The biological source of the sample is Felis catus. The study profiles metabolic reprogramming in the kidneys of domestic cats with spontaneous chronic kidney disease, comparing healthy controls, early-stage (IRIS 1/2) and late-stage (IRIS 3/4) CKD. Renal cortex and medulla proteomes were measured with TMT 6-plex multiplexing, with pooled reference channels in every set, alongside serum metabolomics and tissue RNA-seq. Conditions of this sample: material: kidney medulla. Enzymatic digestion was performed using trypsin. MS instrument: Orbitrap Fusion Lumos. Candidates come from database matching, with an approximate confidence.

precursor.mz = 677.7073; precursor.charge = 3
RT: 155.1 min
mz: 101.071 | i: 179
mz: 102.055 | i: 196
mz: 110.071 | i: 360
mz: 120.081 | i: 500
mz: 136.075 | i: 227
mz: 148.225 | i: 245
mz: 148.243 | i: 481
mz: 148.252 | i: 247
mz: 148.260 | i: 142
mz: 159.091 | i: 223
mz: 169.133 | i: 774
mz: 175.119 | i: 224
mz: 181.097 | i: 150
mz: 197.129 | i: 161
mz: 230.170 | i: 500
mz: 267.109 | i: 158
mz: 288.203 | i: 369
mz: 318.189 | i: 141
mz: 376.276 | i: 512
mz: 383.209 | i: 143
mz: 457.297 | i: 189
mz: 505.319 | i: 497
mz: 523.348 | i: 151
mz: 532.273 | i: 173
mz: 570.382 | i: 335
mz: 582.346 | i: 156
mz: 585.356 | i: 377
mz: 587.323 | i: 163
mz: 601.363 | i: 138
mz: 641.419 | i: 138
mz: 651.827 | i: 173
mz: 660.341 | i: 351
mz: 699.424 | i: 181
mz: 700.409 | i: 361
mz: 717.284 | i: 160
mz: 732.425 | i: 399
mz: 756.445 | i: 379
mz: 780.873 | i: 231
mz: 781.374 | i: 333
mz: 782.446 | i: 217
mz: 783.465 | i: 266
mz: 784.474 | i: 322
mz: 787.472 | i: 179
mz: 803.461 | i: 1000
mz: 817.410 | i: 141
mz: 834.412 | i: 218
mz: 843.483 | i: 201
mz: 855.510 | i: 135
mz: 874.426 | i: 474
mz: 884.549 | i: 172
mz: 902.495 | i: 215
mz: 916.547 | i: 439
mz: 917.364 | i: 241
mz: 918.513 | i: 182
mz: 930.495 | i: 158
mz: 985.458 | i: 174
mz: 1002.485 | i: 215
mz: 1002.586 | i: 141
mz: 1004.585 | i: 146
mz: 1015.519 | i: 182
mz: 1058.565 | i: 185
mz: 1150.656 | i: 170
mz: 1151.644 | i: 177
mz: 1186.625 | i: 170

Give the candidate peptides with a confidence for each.
(tmt)-QNLFAIIQGGLDEDLR
Conf.: very high, 99%

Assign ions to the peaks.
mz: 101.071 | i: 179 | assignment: Q immonium
mz: 102.055 | i: 196 | assignment: E immonium
mz: 110.071 | i: 360 | assignment: none
mz: 120.081 | i: 500 | assignment: F immonium
mz: 136.075 | i: 227 | assignment: none
mz: 148.225 | i: 245 | assignment: none
mz: 148.243 | i: 481 | assignment: none
mz: 148.252 | i: 247 | assignment: none
mz: 148.260 | i: 142 | assignment: none
mz: 159.091 | i: 223 | assignment: none
mz: 169.133 | i: 774 | assignment: none
mz: 175.119 | i: 224 | assignment: y1
mz: 181.097 | i: 150 | assignment: none
mz: 197.129 | i: 161 | assignment: none
mz: 230.170 | i: 500 | assignment: cleaved tag
mz: 267.109 | i: 158 | assignment: none
mz: 288.203 | i: 369 | assignment: y2
mz: 318.189 | i: 141 | assignment: none
mz: 376.276 | i: 512 | assignment: none
mz: 383.209 | i: 143 | assignment: none
mz: 457.297 | i: 189 | assignment: none
mz: 505.319 | i: 497 | assignment: none
mz: 523.348 | i: 151 | assignment: none
mz: 532.273 | i: 173 | assignment: y4
mz: 570.382 | i: 335 | assignment: none
mz: 582.346 | i: 156 | assignment: none
mz: 585.356 | i: 377 | assignment: b3
mz: 587.323 | i: 163 | assignment: none
mz: 601.363 | i: 138 | assignment: none
mz: 641.419 | i: 138 | assignment: none
mz: 651.827 | i: 173 | assignment: none
mz: 660.341 | i: 351 | assignment: none
mz: 699.424 | i: 181 | assignment: none
mz: 700.409 | i: 361 | assignment: none
mz: 717.284 | i: 160 | assignment: none
mz: 732.425 | i: 399 | assignment: b4
mz: 756.445 | i: 379 | assignment: none
mz: 780.873 | i: 231 | assignment: none
mz: 781.374 | i: 333 | assignment: none
mz: 782.446 | i: 217 | assignment: none
mz: 783.465 | i: 266 | assignment: none
mz: 784.474 | i: 322 | assignment: none
mz: 787.472 | i: 179 | assignment: none
mz: 803.461 | i: 1000 | assignment: b5
mz: 817.410 | i: 141 | assignment: y7
mz: 834.412 | i: 218 | assignment: none
mz: 843.483 | i: 201 | assignment: none
mz: 855.510 | i: 135 | assignment: none
mz: 874.426 | i: 474 | assignment: y8
mz: 884.549 | i: 172 | assignment: none
mz: 902.495 | i: 215 | assignment: none
mz: 916.547 | i: 439 | assignment: b6
mz: 917.364 | i: 241 | assignment: none
mz: 918.513 | i: 182 | assignment: none
mz: 930.495 | i: 158 | assignment: none
mz: 985.458 | i: 174 | assignment: y9-NH3
mz: 1002.485 | i: 215 | assignment: y9
mz: 1002.586 | i: 141 | assignment: none
mz: 1004.585 | i: 146 | assignment: none
mz: 1015.519 | i: 182 | assignment: none
mz: 1058.565 | i: 185 | assignment: none
mz: 1150.656 | i: 170 | assignment: none
mz: 1151.644 | i: 177 | assignment: none
mz: 1186.625 | i: 170 | assignment: none

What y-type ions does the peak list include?
y1, y2, y4, y7, y8 and y9.